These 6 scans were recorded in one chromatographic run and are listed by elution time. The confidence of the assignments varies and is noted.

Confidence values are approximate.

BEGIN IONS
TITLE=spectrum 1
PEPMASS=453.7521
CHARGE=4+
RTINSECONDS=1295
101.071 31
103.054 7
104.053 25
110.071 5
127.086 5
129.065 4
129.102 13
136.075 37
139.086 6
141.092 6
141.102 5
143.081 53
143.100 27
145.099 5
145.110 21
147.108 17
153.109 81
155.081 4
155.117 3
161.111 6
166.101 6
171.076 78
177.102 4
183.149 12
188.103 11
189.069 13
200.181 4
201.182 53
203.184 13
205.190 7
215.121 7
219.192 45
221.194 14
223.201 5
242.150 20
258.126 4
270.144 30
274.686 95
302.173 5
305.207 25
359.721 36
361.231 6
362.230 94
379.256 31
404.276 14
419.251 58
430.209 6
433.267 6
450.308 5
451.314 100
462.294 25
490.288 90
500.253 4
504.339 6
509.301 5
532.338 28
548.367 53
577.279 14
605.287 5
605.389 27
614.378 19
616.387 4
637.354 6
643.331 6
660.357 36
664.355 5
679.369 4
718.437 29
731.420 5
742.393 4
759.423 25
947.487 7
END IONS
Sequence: (itraq8)-GQP(ox)GVMGFP(ox)GPK(itraq8) [favoured]
Neutral mass: 1810.979 Da
Fragment ions: 101.071 (Q immonium), 104.053 (M immonium), 127.086 (GP-CO internal), 143.081 (P(ox)G-CO internal), 155.081 (GP internal), 171.076 (P(ox)G internal), 189.069 (MG internal), 270.144 (P(ox)GV internal), 274.686 (y2^2), 359.721 (y4^2), 362.230 (b1), 451.314 (y1), 462.294 (a2), 490.288 (b2), 548.367 (y2), 605.389 (y3), 643.331 (b4-NH3), 660.357 (b4), 718.437 (y4), 742.393 (b5-NH3), 759.423 (b5), 947.487 (b7)

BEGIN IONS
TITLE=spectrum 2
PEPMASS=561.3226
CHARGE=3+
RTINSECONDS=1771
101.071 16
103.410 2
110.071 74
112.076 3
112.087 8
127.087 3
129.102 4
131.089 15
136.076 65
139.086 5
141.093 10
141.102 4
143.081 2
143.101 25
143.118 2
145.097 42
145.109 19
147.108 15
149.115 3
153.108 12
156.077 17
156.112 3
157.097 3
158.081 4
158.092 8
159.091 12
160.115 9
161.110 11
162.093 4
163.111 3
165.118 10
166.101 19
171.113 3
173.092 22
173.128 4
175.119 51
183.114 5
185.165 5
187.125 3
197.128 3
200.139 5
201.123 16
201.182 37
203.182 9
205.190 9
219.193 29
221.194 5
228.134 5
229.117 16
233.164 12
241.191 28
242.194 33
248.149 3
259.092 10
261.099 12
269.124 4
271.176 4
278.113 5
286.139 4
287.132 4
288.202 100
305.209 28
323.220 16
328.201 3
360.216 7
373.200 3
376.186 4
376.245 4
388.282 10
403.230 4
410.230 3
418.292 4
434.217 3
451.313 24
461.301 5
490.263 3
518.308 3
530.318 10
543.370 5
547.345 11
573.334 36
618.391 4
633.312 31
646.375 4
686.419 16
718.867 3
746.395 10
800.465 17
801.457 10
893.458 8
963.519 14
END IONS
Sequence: TANK(itraq8)YNLGLDLR [secure]
Precursor mass error: -0.4 ppm | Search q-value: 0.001 | Protein match: Glutamate dehydrogenase (GDH1b, A0A8K2AH81) | Location: 448-459 | Neutral mass: 1680.946 Da
Fragment ions: 112.087 (R-NH3 immonium), 136.076 (Y immonium), 145.097 (a2), 158.092 (y1-NH3), 173.092 (b2), 175.119 (y1), 269.124 (b3-H2O), 271.176 (y2-NH3), 286.139 (GLD internal), 287.132 (b3), 288.202 (y2), 360.216 (b4^2), 403.230 (y3), 490.263 (b6-NH3^2), 573.334 (y5), 618.391 (ANK(itraq8) internal), 686.419 (y6), 800.465 (y7), 963.519 (y8)

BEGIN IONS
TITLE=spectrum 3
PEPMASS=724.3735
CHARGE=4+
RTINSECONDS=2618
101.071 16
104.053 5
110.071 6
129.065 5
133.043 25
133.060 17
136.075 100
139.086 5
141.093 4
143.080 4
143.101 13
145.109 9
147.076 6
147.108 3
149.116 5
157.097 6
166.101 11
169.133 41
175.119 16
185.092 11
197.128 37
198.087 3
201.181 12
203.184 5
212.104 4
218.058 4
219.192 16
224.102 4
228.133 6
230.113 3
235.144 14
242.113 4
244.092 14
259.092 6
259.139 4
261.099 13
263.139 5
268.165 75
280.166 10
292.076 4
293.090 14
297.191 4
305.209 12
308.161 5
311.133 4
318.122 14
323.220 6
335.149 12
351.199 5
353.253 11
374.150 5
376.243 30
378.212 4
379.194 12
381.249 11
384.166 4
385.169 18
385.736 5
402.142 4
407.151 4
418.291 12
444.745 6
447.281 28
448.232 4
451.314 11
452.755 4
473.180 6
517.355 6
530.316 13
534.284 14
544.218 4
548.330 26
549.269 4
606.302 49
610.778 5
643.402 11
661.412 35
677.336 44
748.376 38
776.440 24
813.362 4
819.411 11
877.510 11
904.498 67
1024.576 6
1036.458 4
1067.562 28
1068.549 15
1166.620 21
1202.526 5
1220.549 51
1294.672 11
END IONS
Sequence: (itraq8)-AATLN(deam)QYVQPVALPSGC(cam)AAAGTLC(cam)R [secure]
Precursor mass error: -2.9 ppm | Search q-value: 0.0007 | Neutral mass: 2893.465 Da
Fragment ions: 101.071 (Q immonium), 129.065 (AG internal), 133.043 (C(cam) immonium), 136.075 (Y immonium), 143.080 (AA internal), 157.097 (PS-CO internal), 169.133 (PV-CO internal), 175.119 (y1), 185.092 (PS internal), 197.128 (PV internal), 212.104 (AGT-H2O internal), 218.058 (GC(cam) internal), 224.102 (PSG-H2O internal), 228.133 (VQ internal), 230.113 (AGT internal), 235.144 (YV-CO internal), 242.113 (PSG internal), 244.092 (N(deam)Q internal), 263.139 (YV internal), 268.165 (PVA internal), 305.209 (tag ion), 318.122 (y2-NH3), 335.149 (y2), 374.150 (C(cam)AAA internal), 376.243 (b1), 381.249 (PVAL internal), 402.142 (PSGC(cam) internal), 407.151 (N(deam)QY internal), 447.281 (b2), 448.232 (y3), 473.180 (PSGC(cam)A internal), 530.316 (b3-H2O), 544.218 (PSGC(cam)AA internal), 548.330 (b3), 549.269 (y4), 606.302 (y5), 610.778 (y12^2), 643.402 (b4-H2O), 661.412 (b4), 677.336 (y6), 748.376 (y7), 776.440 (b5), 819.411 (y8), 904.498 (b6), 1036.458 (y10), 1067.562 (b7), 1166.620 (b8), 1202.526 (y12-H2O), 1220.549 (y12), 1294.672 (b9)

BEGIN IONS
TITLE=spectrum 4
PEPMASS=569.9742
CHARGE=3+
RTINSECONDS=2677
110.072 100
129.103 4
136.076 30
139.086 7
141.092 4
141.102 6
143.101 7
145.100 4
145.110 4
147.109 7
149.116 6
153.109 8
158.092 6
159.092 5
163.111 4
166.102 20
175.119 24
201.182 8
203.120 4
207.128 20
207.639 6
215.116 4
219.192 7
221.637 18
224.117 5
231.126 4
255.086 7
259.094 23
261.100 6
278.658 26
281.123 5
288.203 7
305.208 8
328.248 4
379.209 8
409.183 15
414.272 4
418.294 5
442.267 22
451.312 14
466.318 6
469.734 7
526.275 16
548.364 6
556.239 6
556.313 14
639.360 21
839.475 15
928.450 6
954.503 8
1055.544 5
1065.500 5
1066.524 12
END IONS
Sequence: (itraq8)-HNPTN(deam)SILFFGR [probable]
Precursor mass error: -2.3 ppm | Protein match: Leukocyte elastase inhibitor (serpinB1, A0A4D6D1K8) | Location: 364-375 | Neutral mass: 1706.901 Da
Fragment ions: 110.072 (H immonium), 158.092 (y1-NH3), 175.119 (y1), 215.116 (y2-NH3), 221.637 (b1^2), 278.658 (b2^2), 379.209 (y3), 414.272 (a1), 442.267 (b1), 469.734 (b6-H2O^2), 526.275 (y4), 556.313 (b2), 639.360 (y5), 839.475 (y7), 954.503 (y8), 1055.544 (y9)

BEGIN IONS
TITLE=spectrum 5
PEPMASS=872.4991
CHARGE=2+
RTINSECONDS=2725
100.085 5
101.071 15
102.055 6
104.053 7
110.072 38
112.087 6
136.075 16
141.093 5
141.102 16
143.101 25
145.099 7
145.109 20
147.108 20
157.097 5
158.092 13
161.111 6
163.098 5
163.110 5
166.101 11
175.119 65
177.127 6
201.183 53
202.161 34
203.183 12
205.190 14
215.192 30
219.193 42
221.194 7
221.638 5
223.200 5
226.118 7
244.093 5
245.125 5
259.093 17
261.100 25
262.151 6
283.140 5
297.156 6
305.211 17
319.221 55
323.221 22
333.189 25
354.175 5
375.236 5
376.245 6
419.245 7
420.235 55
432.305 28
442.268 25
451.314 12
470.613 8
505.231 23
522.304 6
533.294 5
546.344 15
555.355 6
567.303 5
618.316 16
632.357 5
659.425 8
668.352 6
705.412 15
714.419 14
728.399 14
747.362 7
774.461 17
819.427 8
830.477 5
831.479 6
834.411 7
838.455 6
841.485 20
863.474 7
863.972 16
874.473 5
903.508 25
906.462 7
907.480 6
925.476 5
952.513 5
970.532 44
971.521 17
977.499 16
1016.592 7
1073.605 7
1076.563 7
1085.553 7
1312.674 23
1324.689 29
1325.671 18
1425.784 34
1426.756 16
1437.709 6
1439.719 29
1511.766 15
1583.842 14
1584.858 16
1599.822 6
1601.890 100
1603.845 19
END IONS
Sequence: not identified
Neutral mass: 1742.984 Da

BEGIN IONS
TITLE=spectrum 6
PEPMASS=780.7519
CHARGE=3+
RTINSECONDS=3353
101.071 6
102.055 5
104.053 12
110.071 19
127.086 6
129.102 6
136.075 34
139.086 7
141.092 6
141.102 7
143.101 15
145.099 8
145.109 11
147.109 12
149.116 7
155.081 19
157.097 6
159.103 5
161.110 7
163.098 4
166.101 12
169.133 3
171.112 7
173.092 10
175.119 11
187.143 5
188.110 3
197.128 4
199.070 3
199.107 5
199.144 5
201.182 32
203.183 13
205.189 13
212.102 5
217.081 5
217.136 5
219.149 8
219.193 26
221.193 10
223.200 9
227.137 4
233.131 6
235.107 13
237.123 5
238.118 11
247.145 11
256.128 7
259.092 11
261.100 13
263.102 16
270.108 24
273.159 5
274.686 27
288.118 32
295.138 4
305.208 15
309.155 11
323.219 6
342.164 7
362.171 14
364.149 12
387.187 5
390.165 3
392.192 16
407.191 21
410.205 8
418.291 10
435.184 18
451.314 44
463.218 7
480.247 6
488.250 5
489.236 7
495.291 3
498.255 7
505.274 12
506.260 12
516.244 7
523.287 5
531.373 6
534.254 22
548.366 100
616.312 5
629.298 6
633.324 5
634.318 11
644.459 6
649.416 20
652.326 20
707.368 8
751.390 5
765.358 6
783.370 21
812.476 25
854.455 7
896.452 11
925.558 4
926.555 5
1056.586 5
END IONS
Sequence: ATDFVVPGPGTLEMIYTPK(itraq8) [secure]
Precursor mass error: -2.2 ppm | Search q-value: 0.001 | Protein match: Isocitrate dehydrogenase 1 (idh1, A0A140ZY62) | Location: 130-148 | Neutral mass: 2339.234 Da
Fragment ions: 102.055 (E immonium), 104.053 (M immonium), 136.075 (Y immonium), 145.099 (a2), 155.081 (b2-H2O), 173.092 (b2), 212.102 (GPG internal), 238.118 (PGT-H2O internal), 256.128 (PGT internal), 270.108 (b3-H2O), 274.686 (y2^2), 288.118 (b3), 305.208 (tag ion), 309.155 (PGPG internal), 362.171 (DFV internal), 364.149 (TDF internal), 407.191 (a4), 435.184 (b4), 451.314 (y1), 463.218 (TDFV internal), 498.255 (PGTLE internal), 506.260 (a5), 516.244 (b5-H2O), 534.254 (b5), 548.366 (y2), 633.324 (b6), 649.416 (y3), 812.476 (y4), 854.455 (y13^2), 925.558 (y5), 926.555 (y5 iso1), 1056.586 (y6)

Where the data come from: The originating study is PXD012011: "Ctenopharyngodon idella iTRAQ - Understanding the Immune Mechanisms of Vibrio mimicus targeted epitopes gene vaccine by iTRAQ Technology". organism=Ctenopharyngodon idella. Protein extraction, trypsin digestion, iTRAQ 8-plex labelling (119, 121), strong cation exchange fractionation into 12 fractions, C18 desalting, nano-LC-MS/MS. Enzyme: trypsin. The data come from Q Exactive.